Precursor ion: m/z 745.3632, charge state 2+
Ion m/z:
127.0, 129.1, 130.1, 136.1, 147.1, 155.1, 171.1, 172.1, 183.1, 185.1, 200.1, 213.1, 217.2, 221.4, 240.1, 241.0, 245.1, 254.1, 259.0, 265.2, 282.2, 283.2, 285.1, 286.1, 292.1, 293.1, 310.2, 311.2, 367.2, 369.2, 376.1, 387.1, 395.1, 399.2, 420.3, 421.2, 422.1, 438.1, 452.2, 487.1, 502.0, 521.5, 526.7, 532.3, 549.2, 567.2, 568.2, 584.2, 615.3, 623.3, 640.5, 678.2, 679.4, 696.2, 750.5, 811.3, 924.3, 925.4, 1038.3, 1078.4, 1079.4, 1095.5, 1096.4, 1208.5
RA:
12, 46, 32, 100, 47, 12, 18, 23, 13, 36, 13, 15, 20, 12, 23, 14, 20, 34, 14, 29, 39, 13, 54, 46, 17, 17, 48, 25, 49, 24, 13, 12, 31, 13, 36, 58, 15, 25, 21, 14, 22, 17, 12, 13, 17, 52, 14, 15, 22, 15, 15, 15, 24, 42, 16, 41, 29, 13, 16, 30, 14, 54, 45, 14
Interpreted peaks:
147.1 → y1
310.2 → y2
438.1 → y3
567.2 → y4
696.2 → y5
811.3 → y6
924.3 → y7
1038.3 → y8
1095.5 → y9
1208.5 → y10
183.1 → b2
282.2 → b3
395.1 → b4
452.2 → b5
679.4 → b7
129.1 → y1-H2O
292.1 → y2-H2O
293.1 → y2-NH3
678.2 → y5-H2O
1078.4 → y9-NH3
265.2 → b3-NH3
155.1 → a2
254.1 → a3
367.2 → a4
549.2 → b6-NH3 or y4-H2O
136.1 → immonium Y
568.2 → y4 13C
925.4 → y7 13C
1079.4 → y9-NH3 13C
1096.4 → y9 13C
Candidate sequences: {"(-17.03)-QAVIGNLDEEQYK": 0.99}
Elemental formula: C65H100N16O24 | Stretches of unproven order: Q1-A2

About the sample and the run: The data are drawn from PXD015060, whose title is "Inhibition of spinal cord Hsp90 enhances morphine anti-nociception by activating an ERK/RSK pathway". The sample analysed here came from Mus musculus. The sample: material: spinal cord lysate; extract: SDS-PAGE gel slice, in-gel trypsin digest. MS used: Orbitrap Fusion Lumos. Fragment tolerance: 0.5 m/z.